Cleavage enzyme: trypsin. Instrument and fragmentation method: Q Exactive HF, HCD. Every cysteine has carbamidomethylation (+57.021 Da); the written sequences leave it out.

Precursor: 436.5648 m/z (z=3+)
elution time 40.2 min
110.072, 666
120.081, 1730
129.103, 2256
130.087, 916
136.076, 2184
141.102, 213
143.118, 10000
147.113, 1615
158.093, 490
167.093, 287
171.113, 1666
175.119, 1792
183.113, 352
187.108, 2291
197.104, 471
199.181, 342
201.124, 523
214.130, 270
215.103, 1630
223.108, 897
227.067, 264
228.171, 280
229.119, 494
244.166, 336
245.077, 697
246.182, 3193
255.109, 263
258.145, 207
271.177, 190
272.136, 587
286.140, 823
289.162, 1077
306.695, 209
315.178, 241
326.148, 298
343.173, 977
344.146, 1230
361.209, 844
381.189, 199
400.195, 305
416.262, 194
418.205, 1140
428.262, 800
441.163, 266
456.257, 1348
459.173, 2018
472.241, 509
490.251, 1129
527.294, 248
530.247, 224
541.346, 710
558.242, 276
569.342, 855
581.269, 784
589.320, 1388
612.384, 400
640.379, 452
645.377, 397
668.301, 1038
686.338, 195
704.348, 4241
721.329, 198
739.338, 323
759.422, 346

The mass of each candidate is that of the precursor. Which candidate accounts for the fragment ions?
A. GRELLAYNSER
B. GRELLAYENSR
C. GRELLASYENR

C.

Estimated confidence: 0.99
Peak identities: 136.076 [Imm-Y] | 175.119 [y1] | 456.257 [b4] | 418.205 [y3] | 289.162 [y2] | 668.301 [y5] | 343.173 [b3] | 569.342 [b5] | 428.262 [a4] | 581.269 [y4] | 541.346 [a5] | 272.136 [y2-NH3] | 158.093 [y1-NH3] | 197.104 [b2-NH3] | 640.379 [b6] | 612.384 [a6] | 739.338 [y6] | 400.195 [y3-H2O] | 326.148 [b3-NH3] | 214.130 [b2] | 315.178 [a3] | 721.329 [y6-H2O]